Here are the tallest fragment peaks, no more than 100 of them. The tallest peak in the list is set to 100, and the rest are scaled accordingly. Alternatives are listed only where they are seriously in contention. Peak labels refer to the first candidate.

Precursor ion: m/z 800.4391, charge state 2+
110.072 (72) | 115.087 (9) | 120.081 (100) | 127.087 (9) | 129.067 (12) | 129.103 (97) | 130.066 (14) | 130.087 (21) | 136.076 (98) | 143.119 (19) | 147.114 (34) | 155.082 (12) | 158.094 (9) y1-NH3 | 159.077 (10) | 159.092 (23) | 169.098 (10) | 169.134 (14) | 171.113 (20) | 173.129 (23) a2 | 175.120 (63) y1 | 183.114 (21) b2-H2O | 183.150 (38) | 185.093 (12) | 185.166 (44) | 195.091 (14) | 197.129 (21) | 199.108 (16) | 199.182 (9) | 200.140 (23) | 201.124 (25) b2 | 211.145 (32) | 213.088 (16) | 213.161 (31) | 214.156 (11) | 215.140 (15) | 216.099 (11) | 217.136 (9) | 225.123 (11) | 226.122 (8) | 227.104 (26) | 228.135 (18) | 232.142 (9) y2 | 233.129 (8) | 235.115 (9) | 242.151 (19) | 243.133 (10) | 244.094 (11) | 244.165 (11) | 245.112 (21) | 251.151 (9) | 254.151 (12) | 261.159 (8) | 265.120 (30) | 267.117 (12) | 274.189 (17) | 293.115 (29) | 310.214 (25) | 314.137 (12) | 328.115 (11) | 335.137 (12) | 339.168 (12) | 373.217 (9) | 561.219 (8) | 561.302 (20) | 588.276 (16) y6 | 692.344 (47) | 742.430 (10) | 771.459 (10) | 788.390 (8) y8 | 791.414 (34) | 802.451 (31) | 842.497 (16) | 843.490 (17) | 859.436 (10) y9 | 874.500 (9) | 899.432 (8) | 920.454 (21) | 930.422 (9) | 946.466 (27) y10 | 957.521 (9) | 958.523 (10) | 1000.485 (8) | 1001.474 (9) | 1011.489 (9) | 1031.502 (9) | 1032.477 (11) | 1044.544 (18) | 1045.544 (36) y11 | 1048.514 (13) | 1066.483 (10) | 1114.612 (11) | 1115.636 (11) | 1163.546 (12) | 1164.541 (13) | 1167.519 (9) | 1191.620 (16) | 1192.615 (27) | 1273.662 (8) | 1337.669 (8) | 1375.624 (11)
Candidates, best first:
#1 LSLQLVSATVPGSDGR 90%
Mods: none
Monoisotopic mass: 1598.8628 Da
Error: +0.5 ppm
Matched intensity: 13%

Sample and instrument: Cleavage enzyme: trypsin. Peptides were fragmented with HCD.